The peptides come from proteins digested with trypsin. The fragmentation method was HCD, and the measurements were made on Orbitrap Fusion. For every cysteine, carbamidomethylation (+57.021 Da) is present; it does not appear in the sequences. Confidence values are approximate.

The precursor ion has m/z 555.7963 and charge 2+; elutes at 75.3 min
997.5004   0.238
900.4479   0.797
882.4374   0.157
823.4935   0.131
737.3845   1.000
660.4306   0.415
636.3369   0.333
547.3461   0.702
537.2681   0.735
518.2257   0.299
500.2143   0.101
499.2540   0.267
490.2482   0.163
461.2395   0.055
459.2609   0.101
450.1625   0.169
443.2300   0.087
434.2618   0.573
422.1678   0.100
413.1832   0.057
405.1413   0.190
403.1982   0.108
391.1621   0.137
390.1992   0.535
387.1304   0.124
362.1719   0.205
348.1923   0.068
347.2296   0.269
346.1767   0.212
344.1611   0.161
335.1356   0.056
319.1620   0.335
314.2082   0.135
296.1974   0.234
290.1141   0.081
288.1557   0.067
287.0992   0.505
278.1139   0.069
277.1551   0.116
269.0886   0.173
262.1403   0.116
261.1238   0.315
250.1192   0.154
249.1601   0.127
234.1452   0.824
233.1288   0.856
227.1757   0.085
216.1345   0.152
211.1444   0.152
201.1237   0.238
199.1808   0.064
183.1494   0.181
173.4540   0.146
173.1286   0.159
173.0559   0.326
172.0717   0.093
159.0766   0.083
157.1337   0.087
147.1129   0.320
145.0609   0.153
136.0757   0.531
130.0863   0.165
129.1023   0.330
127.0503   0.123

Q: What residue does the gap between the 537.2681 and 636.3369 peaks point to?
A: The observed gap, 99.0688, agrees with the residue mass of valine (V), 99.0684.

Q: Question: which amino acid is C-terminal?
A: K = lysine.

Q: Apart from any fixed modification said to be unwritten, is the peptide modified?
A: The answer is no.

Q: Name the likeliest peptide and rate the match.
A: IPYTVFAGDK (0.99)

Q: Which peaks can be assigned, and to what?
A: 129.1023 -> y1-H2O; 130.0863 -> y1-NH3; 136.0757 -> immonium Y; 147.1129 -> y1; 183.1494 -> a2; 211.1444 -> b2; 262.1403 -> y2; 319.1620 -> y3; 344.1611 -> internal-PYT-H2O; 348.1923 -> internal-TVF; 362.1719 -> internal-PYT; 390.1992 -> y4; 391.1621 -> internal-FAGD; 461.2395 -> internal-PYTV; 490.2482 -> y9-H2O++; 499.2540 -> y9++; 537.2681 -> y5; 636.3369 -> y6; 737.3845 -> y7; 882.4374 -> y8-H2O; 900.4479 -> y8; 997.5004 -> y9
Probably mixed in: DGNYIISISK [z=2] - 173.0559 -> b2; 234.1452 -> y2; 287.0992 -> b3; 347.2296 -> y3; 434.2618 -> y4; 450.1625 -> b4; 547.3461 -> y5; 660.4306 -> y6; 823.4935 -> y7